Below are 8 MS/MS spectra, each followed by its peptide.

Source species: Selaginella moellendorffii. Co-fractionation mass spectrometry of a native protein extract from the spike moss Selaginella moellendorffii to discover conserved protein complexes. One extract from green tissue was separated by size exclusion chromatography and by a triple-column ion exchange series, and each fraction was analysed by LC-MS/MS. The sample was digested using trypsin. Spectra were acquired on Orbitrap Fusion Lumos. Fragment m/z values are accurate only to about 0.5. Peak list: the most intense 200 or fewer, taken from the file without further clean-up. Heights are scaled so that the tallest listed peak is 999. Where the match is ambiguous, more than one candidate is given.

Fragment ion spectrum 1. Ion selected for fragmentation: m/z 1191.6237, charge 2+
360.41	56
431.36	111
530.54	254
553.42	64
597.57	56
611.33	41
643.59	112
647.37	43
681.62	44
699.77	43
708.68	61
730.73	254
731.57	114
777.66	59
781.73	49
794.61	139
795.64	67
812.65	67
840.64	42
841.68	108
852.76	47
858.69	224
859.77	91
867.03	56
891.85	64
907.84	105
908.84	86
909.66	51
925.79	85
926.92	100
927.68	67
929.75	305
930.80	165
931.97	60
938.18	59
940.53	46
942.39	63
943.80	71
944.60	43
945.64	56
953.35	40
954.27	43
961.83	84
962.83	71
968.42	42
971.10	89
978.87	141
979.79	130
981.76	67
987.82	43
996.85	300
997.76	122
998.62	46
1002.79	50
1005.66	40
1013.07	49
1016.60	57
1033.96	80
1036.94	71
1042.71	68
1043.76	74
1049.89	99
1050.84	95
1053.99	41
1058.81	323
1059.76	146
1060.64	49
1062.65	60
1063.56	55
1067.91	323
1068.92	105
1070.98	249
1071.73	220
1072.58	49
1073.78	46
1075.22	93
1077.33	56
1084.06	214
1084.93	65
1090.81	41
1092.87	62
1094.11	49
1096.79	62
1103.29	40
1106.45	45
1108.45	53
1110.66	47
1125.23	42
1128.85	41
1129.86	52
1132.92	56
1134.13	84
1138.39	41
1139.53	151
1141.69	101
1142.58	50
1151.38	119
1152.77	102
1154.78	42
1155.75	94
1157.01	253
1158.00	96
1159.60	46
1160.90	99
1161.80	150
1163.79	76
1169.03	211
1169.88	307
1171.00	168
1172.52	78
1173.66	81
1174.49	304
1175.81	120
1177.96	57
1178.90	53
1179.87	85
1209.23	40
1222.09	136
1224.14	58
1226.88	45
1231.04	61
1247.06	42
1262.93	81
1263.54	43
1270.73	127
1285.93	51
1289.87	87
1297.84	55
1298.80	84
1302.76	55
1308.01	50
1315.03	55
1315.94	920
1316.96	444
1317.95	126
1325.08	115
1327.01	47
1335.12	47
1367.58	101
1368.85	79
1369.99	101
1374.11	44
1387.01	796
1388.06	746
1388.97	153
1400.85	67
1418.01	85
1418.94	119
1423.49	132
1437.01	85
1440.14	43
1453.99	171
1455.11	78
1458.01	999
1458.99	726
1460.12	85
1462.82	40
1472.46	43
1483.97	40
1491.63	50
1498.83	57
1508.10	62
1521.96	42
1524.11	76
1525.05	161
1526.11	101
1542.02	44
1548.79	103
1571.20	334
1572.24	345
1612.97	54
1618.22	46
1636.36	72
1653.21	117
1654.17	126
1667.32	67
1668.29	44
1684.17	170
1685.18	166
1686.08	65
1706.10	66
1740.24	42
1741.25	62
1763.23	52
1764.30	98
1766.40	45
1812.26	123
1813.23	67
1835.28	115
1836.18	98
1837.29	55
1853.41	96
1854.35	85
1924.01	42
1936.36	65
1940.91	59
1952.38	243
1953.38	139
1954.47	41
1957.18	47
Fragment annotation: 360.41 -> y3; 431.36 -> y4; 530.54 -> y5; 643.59 -> y6; 681.62 -> b7-18; 730.73 -> y7; 731.57 -> y7 M+1; 794.61 -> b8-18; 812.65 -> b8; 841.68 -> y8-17; 858.69 -> y8; 859.77 -> y8 M+1; 907.84 -> b9-18; 925.79 -> b9; 929.75 -> y9; 930.80 -> y9 M+1; 978.87 -> b10-18; 996.85 -> b10; 997.76 -> b10 M+1; 1049.89 -> b11-18; 1058.81 -> y10; 1059.76 -> y10 M+1; 1067.91 -> b11; 1068.92 -> b11 M+1; 1169.88 -> y11-17; 1171.00 -> y11-17 M+1; 1179.87 -> b12-17; 1308.01 -> b13-17; 1315.94 -> y12; 1316.96 -> y12 M+1; 1325.08 -> b13; 1387.01 -> y13; 1388.06 -> y13 M+1; 1437.01 -> b14-17; 1453.99 -> b14; 1455.11 -> b14 M+1; 1458.01 -> y14; 1458.99 -> y14 M+1; 1508.10 -> b15-17; 1525.05 -> b15; 1526.11 -> b15 M+1; 1571.20 -> y15; 1572.24 -> y15 M+1; 1653.21 -> b16; 1654.17 -> b16 M+1; 1684.17 -> y16; 1685.18 -> y16 M+1; 1740.24 -> b17; 1812.26 -> y17; 1813.23 -> y17 M+1; 1835.28 -> b18-18; 1952.38 -> b19; 1953.38 -> b19 M+1
Candidate: SQGGIQQLLAAEQEAQSIVANAR
Conf.: very high, 99%

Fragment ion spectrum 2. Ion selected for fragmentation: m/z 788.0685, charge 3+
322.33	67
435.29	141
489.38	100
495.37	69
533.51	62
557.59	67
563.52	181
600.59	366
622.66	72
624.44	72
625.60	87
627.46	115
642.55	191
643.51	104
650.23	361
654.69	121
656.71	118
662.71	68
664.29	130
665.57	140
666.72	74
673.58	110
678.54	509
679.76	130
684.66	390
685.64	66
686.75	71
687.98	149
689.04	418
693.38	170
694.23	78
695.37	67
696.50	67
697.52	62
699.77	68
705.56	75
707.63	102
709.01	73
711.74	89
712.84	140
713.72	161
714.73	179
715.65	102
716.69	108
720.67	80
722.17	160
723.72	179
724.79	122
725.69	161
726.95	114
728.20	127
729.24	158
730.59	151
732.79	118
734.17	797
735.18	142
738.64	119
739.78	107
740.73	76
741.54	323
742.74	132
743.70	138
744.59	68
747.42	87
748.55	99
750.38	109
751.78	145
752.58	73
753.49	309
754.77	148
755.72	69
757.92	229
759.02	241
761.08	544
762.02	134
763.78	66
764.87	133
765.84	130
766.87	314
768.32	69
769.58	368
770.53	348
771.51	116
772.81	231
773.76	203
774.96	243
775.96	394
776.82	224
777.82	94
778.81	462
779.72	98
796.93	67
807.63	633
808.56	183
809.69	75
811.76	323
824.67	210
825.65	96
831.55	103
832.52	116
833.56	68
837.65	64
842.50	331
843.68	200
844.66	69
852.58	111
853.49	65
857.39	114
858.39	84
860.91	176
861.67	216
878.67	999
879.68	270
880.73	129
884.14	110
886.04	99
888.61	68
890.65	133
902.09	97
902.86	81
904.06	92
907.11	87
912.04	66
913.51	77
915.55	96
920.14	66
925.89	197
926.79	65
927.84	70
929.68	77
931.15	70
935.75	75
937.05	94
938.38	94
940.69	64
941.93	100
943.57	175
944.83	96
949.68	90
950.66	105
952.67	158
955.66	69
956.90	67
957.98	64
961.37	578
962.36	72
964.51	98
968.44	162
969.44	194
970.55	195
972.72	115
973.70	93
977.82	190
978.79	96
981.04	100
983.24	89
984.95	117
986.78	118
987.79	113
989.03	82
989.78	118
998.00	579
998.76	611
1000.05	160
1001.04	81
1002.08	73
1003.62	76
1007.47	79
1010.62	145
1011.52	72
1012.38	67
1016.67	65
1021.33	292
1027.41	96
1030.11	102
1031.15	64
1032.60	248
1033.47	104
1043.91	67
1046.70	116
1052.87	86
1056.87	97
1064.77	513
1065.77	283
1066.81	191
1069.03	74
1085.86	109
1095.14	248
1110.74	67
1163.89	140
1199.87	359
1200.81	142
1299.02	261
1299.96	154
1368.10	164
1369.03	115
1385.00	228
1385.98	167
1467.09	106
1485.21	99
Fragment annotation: 322.33 -> y2; 563.52 -> y4; 600.59 -> b13(2+); 642.55 -> b7; 643.51 -> b7 M+1; 650.23 -> b14(2+); 678.54 -> y5; 684.66 -> b15-18(2+); 689.04 -> y12(2+); 732.79 -> y13(2+); 734.17 -> b16-18(2+); 741.54 -> b8; 742.74 -> b8 M+1; 761.08 -> y14(2+); 769.58 -> b17-18(2+); 778.81 -> b17(2+); 807.63 -> y6; 808.56 -> y6 M+1; 811.76 -> y15(2+); 824.67 -> b9-18; 825.65 -> b9-18 M+1; 842.50 -> b9; 843.68 -> b9 M+1; 878.67 -> y7; 879.68 -> y7 M+1; 925.89 -> y17(2+); 961.37 -> y18(2+); 977.82 -> y8; 978.79 -> y8 M+1; 986.78 -> b11; 1021.33 -> b21(2+); 1064.77 -> y9; 1065.77 -> y9 M+1; 1163.89 -> y10; 1199.87 -> b13; 1200.81 -> b13 M+1; 1299.02 -> b14; 1299.96 -> b14 M+1
Candidate: AGITVAEVTGSNVVSVAEDQLM[Oxidation]R
Conf.: very high, 99%

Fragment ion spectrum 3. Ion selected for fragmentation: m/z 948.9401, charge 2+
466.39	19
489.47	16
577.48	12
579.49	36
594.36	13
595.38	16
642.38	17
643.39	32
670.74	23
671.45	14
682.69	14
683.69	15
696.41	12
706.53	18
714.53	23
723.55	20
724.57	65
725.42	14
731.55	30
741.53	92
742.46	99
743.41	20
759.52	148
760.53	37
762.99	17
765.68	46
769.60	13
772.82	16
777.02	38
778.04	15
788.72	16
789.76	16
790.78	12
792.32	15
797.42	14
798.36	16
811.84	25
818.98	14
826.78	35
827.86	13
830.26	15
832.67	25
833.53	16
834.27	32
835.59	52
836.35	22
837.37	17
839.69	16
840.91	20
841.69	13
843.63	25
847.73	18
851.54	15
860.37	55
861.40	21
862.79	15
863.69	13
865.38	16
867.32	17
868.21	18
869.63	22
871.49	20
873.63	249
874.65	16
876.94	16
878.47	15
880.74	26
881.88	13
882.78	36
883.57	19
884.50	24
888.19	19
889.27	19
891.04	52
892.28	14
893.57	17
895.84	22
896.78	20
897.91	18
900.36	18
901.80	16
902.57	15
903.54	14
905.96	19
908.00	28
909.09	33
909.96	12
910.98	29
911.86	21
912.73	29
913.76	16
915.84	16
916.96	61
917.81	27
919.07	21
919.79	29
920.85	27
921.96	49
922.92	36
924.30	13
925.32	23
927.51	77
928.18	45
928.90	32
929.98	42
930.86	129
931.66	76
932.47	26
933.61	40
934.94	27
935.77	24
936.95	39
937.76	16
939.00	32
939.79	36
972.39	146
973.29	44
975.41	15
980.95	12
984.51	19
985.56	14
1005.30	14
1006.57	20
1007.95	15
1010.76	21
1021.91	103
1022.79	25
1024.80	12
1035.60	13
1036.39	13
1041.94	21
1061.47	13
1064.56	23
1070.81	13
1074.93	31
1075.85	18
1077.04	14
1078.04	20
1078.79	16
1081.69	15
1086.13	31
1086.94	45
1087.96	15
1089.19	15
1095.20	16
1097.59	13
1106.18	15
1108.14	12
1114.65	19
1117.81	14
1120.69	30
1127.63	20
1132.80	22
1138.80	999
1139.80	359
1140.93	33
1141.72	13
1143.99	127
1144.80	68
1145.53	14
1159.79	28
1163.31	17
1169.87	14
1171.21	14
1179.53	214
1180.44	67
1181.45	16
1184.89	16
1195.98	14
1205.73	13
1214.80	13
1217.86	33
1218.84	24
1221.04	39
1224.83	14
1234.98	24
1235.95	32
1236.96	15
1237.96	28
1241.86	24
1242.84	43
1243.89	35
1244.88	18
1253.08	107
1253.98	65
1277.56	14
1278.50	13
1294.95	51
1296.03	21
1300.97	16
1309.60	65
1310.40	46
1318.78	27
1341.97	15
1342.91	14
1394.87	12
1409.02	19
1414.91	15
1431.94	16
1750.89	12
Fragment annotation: 579.49 -> y5; 643.39 -> b6-17; 731.55 -> a7; 741.53 -> b7-18; 742.46 -> b7-17; 743.41 -> b7-17 M+1; 759.52 -> b7; 760.53 -> b7 M+1; 765.68 -> y6; 912.73 -> y7; 913.76 -> y7 M+1; 1120.69 -> y9-18; 1132.80 -> b10; 1138.80 -> y9; 1139.80 -> y9 M+1; 1294.95 -> y11; 1296.03 -> y11 M+1; 1318.78 -> b11
Candidate: TEEENGVPEFWLTAM[Oxidation]K
Conf.: very high, 99%

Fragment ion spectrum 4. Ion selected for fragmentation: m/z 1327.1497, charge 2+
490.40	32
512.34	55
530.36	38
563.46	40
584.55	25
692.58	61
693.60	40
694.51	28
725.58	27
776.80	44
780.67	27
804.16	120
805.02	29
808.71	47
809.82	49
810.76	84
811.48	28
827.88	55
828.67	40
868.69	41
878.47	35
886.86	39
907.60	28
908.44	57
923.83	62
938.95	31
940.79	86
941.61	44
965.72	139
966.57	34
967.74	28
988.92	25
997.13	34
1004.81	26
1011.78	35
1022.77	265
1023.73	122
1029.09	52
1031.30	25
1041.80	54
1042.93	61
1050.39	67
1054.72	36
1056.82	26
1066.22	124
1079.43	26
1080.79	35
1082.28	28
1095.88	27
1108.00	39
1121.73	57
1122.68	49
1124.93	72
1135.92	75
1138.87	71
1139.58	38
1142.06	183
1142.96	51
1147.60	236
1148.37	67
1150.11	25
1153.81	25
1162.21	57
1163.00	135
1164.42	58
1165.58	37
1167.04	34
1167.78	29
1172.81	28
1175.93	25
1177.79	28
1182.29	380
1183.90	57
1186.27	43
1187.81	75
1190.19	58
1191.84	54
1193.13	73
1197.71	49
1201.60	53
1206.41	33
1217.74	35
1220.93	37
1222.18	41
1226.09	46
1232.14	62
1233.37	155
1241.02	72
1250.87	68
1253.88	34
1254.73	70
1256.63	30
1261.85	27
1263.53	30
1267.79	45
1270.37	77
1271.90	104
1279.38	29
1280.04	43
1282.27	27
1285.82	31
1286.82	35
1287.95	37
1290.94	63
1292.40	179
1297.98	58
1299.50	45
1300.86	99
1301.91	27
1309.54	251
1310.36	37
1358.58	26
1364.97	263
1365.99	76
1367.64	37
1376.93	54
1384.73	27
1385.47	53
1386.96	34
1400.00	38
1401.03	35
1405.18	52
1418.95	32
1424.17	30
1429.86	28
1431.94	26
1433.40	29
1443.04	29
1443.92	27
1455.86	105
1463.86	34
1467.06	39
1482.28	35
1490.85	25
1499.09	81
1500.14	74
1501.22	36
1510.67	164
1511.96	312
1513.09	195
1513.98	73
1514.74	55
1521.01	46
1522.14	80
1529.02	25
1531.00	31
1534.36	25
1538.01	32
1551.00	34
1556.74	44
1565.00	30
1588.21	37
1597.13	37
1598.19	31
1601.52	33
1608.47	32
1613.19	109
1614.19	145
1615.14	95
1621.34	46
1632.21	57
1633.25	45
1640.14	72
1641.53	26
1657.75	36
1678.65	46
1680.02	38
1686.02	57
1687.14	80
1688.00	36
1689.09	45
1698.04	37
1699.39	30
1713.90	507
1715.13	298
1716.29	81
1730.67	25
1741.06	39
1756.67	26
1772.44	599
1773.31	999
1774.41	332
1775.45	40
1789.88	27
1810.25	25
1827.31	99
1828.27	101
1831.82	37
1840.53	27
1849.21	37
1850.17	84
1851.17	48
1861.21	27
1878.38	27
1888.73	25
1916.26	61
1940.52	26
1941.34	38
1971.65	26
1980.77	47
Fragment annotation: 776.80 -> y7; 810.76 -> b8-17; 907.60 -> y8; 940.79 -> b9; 941.61 -> b9 M+1; 1022.77 -> y9; 1041.80 -> b10; 1121.73 -> y10; 1122.68 -> y10 M+1; 1124.93 -> b11-18; 1250.87 -> y11; 1271.90 -> b12-18; 1364.97 -> y12; 1365.99 -> y12 M+1; 1386.96 -> b13-17; 1511.96 -> y13; 1513.09 -> y13 M+1; 1613.19 -> y14; 1614.19 -> b15-18; 1632.21 -> b15; 1633.25 -> b15 M+1; 1713.90 -> y15; 1827.31 -> y16; 1828.27 -> y16 M+1; 1850.17 -> a17
Candidate: DAQNTLALLTTFNEVDMTNAMALR
Conf.: high, 90%

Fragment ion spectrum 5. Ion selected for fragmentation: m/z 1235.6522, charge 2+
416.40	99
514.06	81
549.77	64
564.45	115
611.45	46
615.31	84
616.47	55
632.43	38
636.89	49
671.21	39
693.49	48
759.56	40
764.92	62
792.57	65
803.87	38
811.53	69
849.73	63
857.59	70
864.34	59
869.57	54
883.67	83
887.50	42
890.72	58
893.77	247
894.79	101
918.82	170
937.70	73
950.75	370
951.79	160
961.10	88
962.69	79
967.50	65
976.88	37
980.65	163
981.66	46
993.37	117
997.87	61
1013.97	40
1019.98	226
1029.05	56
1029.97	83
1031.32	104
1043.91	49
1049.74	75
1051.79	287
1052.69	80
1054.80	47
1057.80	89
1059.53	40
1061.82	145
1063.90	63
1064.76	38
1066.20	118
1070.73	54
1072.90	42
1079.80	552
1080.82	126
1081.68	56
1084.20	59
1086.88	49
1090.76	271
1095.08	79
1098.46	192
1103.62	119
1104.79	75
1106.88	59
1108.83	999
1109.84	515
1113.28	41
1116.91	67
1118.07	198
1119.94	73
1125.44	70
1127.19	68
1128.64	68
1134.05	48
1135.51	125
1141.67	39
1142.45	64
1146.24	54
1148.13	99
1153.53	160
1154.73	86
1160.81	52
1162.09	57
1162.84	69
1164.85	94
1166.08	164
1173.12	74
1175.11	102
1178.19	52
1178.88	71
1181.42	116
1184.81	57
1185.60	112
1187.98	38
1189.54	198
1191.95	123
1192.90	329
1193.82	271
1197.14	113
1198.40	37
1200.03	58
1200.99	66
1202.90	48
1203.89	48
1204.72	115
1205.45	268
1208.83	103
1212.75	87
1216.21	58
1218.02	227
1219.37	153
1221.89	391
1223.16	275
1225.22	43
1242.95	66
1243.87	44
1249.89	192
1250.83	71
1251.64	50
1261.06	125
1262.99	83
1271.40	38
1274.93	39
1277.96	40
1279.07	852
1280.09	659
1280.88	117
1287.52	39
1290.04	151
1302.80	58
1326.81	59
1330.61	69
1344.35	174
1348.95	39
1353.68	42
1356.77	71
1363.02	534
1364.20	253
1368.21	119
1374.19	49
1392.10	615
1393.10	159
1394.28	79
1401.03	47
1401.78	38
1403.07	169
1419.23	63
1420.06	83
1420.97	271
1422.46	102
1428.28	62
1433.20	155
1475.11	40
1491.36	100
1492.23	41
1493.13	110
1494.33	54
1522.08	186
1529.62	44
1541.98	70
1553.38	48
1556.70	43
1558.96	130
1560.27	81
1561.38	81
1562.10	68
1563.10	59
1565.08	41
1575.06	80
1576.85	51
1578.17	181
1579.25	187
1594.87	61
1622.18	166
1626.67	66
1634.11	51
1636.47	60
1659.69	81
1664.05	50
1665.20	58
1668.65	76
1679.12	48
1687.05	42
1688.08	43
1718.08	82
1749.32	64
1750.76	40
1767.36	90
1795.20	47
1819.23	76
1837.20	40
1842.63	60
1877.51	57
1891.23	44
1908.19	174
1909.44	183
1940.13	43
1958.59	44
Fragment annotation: 416.40 -> y4; 792.57 -> b7; 849.73 -> b8; 893.77 -> y9; 894.79 -> y9 M+1; 950.75 -> y10; 951.79 -> y10 M+1; 962.69 -> b9-18; 980.65 -> b9; 981.66 -> b9 M+1; 1051.79 -> y11; 1052.69 -> y11 M+1; 1061.82 -> b10-18; 1079.80 -> b10; 1080.82 -> b10 M+1; 1108.83 -> y12; 1109.84 -> y12 M+1; 1164.85 -> a11; 1192.90 -> b11; 1193.82 -> b11 M+1; 1221.89 -> y13; 1249.89 -> b12; 1250.83 -> b12 M+1; 1279.07 -> y14; 1280.09 -> y14 M+1; 1363.02 -> b13; 1364.20 -> b13 M+1; 1392.10 -> y15; 1393.10 -> y15 M+1; 1420.06 -> b14; 1578.17 -> b16; 1579.25 -> b16 M+1; 1622.18 -> y17; 1665.20 -> b17; 1679.12 -> y18; 1819.23 -> b19-18; 1837.20 -> b19; 1908.19 -> b20
Candidate: AIEYVESGMVLGLGTGSTAAFVVAK
Conf.: very high, 99%

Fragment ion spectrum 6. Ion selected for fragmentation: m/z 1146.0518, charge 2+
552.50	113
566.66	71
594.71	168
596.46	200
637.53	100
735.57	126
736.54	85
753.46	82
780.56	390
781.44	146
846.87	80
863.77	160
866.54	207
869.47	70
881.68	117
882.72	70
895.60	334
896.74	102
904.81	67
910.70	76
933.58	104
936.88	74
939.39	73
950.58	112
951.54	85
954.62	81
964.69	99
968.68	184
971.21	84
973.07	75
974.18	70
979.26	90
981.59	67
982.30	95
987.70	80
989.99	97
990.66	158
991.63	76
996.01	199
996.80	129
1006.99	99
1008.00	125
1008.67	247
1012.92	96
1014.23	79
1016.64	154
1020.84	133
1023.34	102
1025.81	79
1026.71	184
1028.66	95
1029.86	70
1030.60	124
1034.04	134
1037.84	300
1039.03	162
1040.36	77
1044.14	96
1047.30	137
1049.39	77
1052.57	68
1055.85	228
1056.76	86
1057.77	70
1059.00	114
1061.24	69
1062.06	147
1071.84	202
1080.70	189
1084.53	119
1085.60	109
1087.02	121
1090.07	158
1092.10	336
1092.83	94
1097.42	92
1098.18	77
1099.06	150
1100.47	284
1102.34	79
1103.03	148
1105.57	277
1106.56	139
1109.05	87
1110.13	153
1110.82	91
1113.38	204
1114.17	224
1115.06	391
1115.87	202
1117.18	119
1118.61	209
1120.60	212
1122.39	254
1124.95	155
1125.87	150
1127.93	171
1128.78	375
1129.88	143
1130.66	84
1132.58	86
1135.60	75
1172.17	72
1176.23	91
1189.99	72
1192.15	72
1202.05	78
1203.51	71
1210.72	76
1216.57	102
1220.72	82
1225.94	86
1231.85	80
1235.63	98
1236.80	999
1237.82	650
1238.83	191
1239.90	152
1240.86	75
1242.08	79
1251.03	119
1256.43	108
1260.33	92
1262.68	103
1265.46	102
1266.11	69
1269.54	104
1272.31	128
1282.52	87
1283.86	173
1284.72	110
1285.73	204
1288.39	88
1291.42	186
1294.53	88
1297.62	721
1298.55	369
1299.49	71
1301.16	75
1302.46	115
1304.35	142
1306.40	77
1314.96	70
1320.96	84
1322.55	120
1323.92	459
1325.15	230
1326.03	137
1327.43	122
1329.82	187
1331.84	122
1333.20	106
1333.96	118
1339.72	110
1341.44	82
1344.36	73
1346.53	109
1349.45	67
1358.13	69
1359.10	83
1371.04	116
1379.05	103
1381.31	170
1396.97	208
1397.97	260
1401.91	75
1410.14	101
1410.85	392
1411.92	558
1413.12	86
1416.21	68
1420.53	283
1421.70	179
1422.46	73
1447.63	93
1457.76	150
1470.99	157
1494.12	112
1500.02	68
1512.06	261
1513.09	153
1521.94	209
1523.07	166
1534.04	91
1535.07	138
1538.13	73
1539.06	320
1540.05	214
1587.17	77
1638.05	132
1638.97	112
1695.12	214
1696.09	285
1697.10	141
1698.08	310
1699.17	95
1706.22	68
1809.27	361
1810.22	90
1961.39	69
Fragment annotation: 637.53 -> b8-17; 735.57 -> b9-18; 780.56 -> y8; 781.44 -> y8 M+1; 863.77 -> b10-18; 881.68 -> b10; 882.72 -> b10 M+1; 895.60 -> y9; 896.74 -> y9 M+1; 968.68 -> b11; 1008.67 -> y10; 1025.81 -> y21(2+); 1037.84 -> b12-18; 1039.03 -> b12-18 M+1; 1055.85 -> b12; 1056.76 -> b12 M+1; 1061.24 -> y22(2+); 1236.80 -> y12; 1237.82 -> y12 M+1; 1283.86 -> b14; 1284.72 -> b14 M+1; 1323.92 -> y13; 1396.97 -> b15; 1410.85 -> y14; 1512.06 -> b16; 1513.09 -> b16 M+1; 1539.06 -> y15; 1540.05 -> y15 M+1; 1638.05 -> y16; 1638.97 -> y16 M+1; 1695.12 -> y17; 1698.08 -> b18; 1699.17 -> b18 M+1; 1809.27 -> y18; 1810.22 -> y18 M+1
Candidate: GLAAGLNGVQSSPMIDGEGFDGAK
Conf.: very high, 99%

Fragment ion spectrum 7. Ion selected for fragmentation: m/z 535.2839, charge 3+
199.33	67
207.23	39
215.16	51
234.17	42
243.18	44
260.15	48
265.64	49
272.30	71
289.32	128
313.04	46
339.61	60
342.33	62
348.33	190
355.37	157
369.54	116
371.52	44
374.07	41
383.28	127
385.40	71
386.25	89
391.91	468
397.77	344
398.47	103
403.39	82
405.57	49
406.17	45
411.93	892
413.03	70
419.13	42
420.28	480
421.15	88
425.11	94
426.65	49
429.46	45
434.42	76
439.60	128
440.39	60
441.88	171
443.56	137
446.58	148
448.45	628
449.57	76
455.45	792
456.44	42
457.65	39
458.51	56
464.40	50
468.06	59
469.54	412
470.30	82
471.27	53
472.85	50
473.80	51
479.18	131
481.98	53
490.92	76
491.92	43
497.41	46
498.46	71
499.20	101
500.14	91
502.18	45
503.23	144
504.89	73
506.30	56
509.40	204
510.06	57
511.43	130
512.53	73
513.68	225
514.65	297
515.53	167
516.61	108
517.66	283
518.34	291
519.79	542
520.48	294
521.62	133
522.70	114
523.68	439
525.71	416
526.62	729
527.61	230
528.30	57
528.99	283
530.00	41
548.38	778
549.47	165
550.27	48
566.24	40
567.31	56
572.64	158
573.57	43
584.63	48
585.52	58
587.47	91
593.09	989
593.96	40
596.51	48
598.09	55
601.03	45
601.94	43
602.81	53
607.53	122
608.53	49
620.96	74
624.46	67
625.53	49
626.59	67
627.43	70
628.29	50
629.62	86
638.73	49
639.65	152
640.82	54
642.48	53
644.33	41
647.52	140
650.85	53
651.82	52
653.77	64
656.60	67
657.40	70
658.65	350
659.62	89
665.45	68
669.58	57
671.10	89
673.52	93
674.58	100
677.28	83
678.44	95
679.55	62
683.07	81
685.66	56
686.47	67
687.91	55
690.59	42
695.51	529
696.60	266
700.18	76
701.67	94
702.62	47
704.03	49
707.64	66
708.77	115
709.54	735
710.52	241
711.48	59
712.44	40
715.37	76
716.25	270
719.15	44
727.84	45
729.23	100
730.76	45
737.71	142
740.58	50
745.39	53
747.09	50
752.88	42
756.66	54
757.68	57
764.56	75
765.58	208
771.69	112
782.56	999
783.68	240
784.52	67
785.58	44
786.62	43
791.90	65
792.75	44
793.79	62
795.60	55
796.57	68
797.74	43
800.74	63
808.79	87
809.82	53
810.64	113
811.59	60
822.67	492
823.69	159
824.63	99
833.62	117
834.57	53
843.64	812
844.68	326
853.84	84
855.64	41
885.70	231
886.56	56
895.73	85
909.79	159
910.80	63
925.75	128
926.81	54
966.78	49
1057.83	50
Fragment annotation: 215.16 -> b2; 289.32 -> y2; 355.37 -> b7(2+); 391.91 -> y6(2+); 411.93 -> b8(2+); 420.28 -> y3; 421.15 -> y3 M+1; 448.45 -> y7(2+); 455.45 -> b9(2+); 511.43 -> a5; 528.99 -> b10(2+); 548.38 -> y4; 549.47 -> y4 M+1; 593.09 -> b11(2+); 596.51 -> b6; 658.65 -> b12(2+); 678.44 -> y5-17; 695.51 -> y5; 696.60 -> y5 M+1; 709.54 -> b7; 710.52 -> b7 M+1; 782.56 -> y6; 783.68 -> y6 M+1; 822.67 -> b8; 823.69 -> b8 M+1
Candidate: VDRPAGIISFQMNR
Conf.: very high, 99%

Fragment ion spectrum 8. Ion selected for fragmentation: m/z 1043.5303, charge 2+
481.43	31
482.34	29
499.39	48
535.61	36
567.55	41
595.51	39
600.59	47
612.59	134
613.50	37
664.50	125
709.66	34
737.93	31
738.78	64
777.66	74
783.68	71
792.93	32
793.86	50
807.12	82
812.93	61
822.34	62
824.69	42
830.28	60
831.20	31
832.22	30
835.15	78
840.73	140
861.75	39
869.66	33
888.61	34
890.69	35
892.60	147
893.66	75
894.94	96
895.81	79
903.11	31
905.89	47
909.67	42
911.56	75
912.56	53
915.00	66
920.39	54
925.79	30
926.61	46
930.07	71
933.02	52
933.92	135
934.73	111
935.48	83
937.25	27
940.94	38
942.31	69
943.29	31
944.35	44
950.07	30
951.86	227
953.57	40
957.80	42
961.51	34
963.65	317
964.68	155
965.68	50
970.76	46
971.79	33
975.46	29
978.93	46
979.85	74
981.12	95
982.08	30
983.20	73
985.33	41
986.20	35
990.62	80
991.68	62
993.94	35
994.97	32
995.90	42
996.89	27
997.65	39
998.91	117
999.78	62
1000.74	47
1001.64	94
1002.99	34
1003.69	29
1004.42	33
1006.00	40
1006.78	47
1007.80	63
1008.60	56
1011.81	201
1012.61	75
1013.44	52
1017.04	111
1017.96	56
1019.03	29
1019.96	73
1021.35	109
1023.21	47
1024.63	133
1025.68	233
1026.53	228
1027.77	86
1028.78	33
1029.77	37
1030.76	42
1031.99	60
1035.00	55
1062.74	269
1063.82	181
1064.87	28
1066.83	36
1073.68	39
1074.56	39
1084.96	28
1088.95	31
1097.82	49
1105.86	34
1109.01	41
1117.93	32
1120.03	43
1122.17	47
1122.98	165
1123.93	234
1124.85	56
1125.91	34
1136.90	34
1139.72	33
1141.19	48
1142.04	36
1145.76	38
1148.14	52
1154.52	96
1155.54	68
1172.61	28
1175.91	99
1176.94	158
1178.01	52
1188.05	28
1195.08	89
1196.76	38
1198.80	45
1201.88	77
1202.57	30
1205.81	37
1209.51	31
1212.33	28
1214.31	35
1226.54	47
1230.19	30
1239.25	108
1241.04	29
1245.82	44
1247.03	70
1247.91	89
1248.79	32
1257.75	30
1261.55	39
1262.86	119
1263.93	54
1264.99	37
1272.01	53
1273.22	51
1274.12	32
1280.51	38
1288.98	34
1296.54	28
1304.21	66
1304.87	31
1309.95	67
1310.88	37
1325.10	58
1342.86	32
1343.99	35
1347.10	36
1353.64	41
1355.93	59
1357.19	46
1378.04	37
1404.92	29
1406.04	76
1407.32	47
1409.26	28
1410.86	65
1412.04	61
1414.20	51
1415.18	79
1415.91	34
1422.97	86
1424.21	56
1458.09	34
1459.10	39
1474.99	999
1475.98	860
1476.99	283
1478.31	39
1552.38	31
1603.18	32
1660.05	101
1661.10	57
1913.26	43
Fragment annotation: 595.51 -> b6-17; 612.59 -> b6; 613.50 -> b6 M+1; 664.50 -> y5; 709.66 -> b7; 777.66 -> y6; 824.69 -> b8; 892.60 -> y7; 911.56 -> b9; 912.56 -> b9 M+1; 951.86 -> y17(2+); 963.65 -> y8; 964.68 -> y8 M+1; 1024.63 -> b10; 1062.74 -> y9; 1063.82 -> y9 M+1; 1123.93 -> b11; 1124.85 -> b11 M+1; 1175.91 -> y10; 1245.82 -> y11-17; 1262.86 -> y11; 1263.93 -> y11 M+1; 1309.95 -> b13; 1310.88 -> b13 M+1; 1404.92 -> b14-18; 1422.97 -> b14; 1474.99 -> y13; 1475.98 -> y13 M+1; 1660.05 -> y15; 1661.10 -> y15 M+1
Candidate: IAIEGQPDSIVADIENM[Oxidation]VR
Conf.: very high, 99%